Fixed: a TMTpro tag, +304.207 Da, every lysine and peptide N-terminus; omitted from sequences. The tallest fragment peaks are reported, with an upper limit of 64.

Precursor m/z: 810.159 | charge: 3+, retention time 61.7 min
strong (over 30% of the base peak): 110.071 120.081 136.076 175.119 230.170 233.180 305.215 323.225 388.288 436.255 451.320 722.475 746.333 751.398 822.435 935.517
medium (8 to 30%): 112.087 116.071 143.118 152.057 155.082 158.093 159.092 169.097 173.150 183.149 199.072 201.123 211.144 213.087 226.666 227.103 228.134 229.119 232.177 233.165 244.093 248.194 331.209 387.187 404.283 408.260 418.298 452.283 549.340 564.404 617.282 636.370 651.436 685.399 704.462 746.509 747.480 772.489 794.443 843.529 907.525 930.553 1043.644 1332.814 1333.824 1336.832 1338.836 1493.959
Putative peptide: MISDAIPELKASIK, high, 99%
PTMs: only the fixed ones; Elemental formula: C91[13C]21H193N19[15N]6O30S; Theoretical neutral mass: 2427.4593 Da; Share of listed intensity explained: 44%; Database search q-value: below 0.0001; Source protein: Malate dehydrogenase, mitochondrial (MDH2, P40926); Species: Homo sapiens; Observed mass: 2427.455 Da; Stretches of unproven order: P7-K10
Assignments:
305.215,cleaved tag
387.187,internal ISDA
408.260,a(1)
436.255,b(1)
451.320,y(1)
549.340,b(2)
564.404,y(2)
636.370,b(3)
651.436,y(3)
704.462,y(4)-H2O
722.475,y(4)
747.480,y(8)^2+
751.398,b(4)
772.489,internal PELK
794.443,a(5)
822.435,b(5)
843.529,internal PELKA
907.525,a(6)
930.553,internal PELKAS
935.517,b(6)
1493.959,y(8)

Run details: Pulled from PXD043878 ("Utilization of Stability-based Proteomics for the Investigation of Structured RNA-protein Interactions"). Sample species: Homo sapiens. LNCaP nuclear lysates treated with RNA ligands; SPROX, TPP or triple helix pulldown; iFASP digestion, TMT 16-plex labelling, offline C18 cleanup; LC-MS/MS on Orbitrap Exploris 480. Conditions of this sample: strain: LNCaP; material: nuclear lysate. Cleaved with trypsin. Tandem mass spectra were obtained on Orbitrap Exploris 480 by means of HCD fragmentation.